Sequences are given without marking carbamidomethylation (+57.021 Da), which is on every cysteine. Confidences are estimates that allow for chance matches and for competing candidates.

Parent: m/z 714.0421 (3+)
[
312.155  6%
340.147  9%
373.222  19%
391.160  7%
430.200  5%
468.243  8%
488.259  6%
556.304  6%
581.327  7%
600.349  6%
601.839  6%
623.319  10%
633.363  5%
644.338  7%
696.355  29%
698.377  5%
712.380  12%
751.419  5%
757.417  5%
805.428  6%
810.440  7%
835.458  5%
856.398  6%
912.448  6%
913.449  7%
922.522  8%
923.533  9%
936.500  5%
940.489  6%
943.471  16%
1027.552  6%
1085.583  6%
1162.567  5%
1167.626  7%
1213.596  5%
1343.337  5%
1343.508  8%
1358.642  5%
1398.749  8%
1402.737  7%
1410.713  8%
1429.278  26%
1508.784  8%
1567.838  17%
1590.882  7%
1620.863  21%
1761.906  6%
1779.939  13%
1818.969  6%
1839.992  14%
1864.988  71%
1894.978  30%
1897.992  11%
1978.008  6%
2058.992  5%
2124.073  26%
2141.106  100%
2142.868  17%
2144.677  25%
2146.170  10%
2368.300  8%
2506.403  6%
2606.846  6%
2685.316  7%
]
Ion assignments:
y4: 468.243
y5: 581.327
y6: 696.355
y8: 922.522
y9: 1085.583
y13: 1620.863
y15: 1864.988
y8 isotope: 923.533
Shortlist:
  FQPFKPFYYILDITYGK 0.90
Modified residues: none
Theoretical neutral mass: 2139.1081 Da
Precursor error: -1.7 ppm
Intensity explained: 21%
Backbone bonds with an ion: 7 of 16
Protein's organism: Mus musculus
Measured neutral mass: 2139.104 Da
Residues whose order the peaks leave open: F1-Q2, P3-F4, K5-Y8, T14-K17

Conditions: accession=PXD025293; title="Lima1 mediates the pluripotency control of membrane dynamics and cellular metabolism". Species of origin: Mus musculus. Recorded for this sample: treatment: proximity-dependent biotinylation of Lima1 interactors; extract: anti-biotin antibody enrichment of biotinylated peptides. Digestion of the proteins employed trypsin. The instrument used was timsTOF Pro. Fragment m/z values are singly charged equivalents where a charge could be assigned, and as recorded otherwise.